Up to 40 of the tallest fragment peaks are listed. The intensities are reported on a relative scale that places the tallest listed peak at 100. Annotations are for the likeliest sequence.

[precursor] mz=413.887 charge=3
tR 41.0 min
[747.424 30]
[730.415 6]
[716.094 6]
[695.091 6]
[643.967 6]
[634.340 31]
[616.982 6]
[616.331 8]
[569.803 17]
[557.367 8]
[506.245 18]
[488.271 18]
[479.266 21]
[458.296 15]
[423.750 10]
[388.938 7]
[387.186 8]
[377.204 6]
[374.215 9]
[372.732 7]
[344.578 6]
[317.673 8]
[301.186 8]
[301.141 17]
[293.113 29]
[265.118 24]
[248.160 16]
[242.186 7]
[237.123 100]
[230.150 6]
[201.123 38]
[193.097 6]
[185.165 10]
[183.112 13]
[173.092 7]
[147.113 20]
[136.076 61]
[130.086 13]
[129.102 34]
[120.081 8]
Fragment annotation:
  147.113 y1 +K
  248.160 y2 +T
  377.204 y3 +E
  506.245 y4 +E
  634.340 y5 +K
  317.673 y5++
  747.424 y6 +L
  374.215 y6++
  423.750 y7++ +V
  488.271 y8++ +E
  569.803 y9++ +Y
  265.118 b2 +TY
  129.102 y1-H2O
  130.086 y1-NH3
  230.150 y2-H2O
  616.331 y5-H2O
  479.266 y8-H2O++
  237.123 a2
  242.186 internal LK
  293.113 internal YE
  387.186 internal KEE
  136.076 immonium Y
Matches:
  TYEVLKEETK	very strong
Modifications: none
Elemental formula: C55H90N12O20
Monoisotopic mass: 1238.6394 Da
Intensity explained: 73%
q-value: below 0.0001
Measured neutral mass: 1238.639 Da

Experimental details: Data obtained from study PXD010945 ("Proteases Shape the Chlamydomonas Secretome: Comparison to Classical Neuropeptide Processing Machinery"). Taxonomy: Chlamydomonas reinhardtii. Soluble secretome of mating Chlamydomonas reinhardtii gametes (plus and minus mixed) was analysed to find proteases and cleaved extracellular matrix proteins such as pherophorins. Proteins were fractionated by SDS-PAGE gel slices and identified by LC-MS/MS. Runs are replicate secretome preparations without a comparison between conditions. Conditions of this sample: material: soluble secretome of mating gametes; extract: SDS-PAGE gel slice, tryptic digest. The protease here was trypsin. Instrument used: Orbitrap Fusion.